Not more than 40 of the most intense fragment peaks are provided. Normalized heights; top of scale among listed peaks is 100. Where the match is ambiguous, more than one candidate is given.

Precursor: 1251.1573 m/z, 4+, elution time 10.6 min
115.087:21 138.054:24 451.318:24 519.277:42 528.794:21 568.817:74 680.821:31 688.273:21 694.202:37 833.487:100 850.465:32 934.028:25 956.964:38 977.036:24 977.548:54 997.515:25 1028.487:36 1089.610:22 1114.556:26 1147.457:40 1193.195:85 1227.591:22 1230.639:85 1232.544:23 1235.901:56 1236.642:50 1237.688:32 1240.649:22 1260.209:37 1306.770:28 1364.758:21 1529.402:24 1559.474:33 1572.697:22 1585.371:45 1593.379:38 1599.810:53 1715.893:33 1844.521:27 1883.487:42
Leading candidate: [+304.2071]-GSYM[+15.9949]EVEDN[+0.9840]RSQVETDDLILK[+304.2071]PGVVHVIDVDRGEEK[+304.2071] selected as M+1
Confidence in the match: very weak, 30%
Lower-ranked matches: [+304.2071]-GSYM[+15.9949]EVEDNRSQVETDDLILK[+304.2071]PGVVHVIDVDRGEEK[+304.2071] selected as M+2 [very weak, 20%]; [+304.2071]-GSYM[+15.9949]EVEDNRSQ[+0.9840]VETDDLILK[+304.2071]PGVVHVIDVDRGEEK[+304.2071] selected as M+1 [very weak, 5%]; something unlisted [weak, 45%]
Measured neutral mass: 5000.600 Da (M+1 peak)
Annotated peaks (first sequence): 451.318 [y(1)], 519.277 [y(6)(2+)], 568.817 [y(7)(2+)], 833.487 [y(17)(3+)], 850.465 [y(12)(2+)], 977.036 [y(15)(2+)], 1193.195 [y(16)(2+)], 1572.697 [b(11)-17]

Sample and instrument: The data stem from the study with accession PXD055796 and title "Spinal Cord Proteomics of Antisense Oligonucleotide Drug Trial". The sample originates from Homo sapiens. Sample conditions: run type: fraction series; material: spinal cord tissue; extract: high-pH reversed-phase peptide fraction; fraction: 62. Digest: trypsin. Spectra from Orbitrap Astral, fragmentation method HCD.